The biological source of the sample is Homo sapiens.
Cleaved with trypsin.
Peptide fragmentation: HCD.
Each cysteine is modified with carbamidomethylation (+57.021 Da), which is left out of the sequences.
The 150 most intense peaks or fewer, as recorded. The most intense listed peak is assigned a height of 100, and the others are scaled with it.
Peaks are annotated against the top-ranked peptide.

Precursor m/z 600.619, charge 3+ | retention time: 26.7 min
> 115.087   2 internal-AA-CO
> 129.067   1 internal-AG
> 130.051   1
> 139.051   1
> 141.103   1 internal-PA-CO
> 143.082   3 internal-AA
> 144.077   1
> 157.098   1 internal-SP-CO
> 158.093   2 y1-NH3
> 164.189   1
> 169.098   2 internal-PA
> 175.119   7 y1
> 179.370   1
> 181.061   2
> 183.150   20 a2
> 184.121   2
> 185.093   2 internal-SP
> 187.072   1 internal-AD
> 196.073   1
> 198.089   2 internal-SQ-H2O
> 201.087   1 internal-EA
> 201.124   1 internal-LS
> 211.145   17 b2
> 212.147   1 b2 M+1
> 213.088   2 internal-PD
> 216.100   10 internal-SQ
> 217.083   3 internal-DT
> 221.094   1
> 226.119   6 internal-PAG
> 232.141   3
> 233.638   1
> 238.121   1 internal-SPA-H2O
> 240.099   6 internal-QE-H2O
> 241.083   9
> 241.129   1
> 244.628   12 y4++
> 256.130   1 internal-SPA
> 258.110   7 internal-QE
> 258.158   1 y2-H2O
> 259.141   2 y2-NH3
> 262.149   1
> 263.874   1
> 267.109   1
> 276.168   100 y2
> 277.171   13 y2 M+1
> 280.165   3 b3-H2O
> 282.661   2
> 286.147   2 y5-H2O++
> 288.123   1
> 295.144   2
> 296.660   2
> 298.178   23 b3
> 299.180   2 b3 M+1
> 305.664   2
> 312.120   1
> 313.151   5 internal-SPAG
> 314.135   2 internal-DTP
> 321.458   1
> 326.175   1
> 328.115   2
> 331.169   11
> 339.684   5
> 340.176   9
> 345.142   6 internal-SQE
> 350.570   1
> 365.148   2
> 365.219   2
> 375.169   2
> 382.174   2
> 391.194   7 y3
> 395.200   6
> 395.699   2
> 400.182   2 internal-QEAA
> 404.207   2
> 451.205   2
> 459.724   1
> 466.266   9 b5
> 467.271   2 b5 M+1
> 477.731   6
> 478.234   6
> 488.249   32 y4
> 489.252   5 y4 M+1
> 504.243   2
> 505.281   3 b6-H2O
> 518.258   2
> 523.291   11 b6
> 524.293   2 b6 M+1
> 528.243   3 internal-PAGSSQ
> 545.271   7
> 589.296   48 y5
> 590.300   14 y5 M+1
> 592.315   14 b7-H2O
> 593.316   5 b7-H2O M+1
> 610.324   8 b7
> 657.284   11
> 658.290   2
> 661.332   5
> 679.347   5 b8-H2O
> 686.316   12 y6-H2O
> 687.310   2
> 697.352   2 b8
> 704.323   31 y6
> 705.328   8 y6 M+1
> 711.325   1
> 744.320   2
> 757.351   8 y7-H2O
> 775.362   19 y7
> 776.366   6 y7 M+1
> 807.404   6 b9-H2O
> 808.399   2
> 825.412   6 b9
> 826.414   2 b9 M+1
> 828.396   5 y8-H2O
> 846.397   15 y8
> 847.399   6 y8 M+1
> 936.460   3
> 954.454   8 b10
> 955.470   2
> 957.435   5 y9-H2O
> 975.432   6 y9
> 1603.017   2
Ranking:
  PLSPAGSSQEAADTPDTR, 0.99
Mods: none
Chemical formula: C73H118N22O31
Theoretical neutral mass: 1798.8333 Da
Explained intensity: 80%
Bonds covered: 15 of 17
Species: Homo sapiens
Order taken from the database: P1-L2, P4-A5